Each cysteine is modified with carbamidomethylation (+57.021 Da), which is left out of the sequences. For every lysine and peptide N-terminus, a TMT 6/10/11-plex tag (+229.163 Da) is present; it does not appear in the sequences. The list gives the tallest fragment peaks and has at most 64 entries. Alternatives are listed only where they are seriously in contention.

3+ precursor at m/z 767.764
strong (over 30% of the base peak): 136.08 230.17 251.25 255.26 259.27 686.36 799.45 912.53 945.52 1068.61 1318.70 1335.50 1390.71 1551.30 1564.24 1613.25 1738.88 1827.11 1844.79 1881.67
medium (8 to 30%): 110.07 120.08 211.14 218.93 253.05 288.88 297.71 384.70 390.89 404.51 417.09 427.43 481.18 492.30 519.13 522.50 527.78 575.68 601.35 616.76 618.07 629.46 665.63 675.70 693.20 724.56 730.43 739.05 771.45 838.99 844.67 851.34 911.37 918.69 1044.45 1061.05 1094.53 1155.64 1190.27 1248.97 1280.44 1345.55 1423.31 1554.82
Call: ENGVGILAYSPLQQGLLSGR - very likely, 90%
Mods: only the fixed ones | Elemental formula: C99[13C]4H170N27[15N]O31 | Monoisotopic mass: 2300.2691 Da | Matched intensity: 25% | Order not shown by the fragments: E1-G5, P11-Q13, Q14-R20
Assignments: 730.43 y7, 1068.61 y10, 1155.64 y11, 1318.70 y12, 686.36 b5, 799.45 b6, 912.53 b7, 1554.82 b13-NH3, 771.45 a6, 136.08 Y immonium, 230.17 intact tag

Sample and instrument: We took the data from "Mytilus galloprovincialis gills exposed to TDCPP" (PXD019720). Derived from Mytilus galloprovincialis. Peptides were generated by digestion with trypsin. Note that the instrument was LTQ Orbitrap Elite.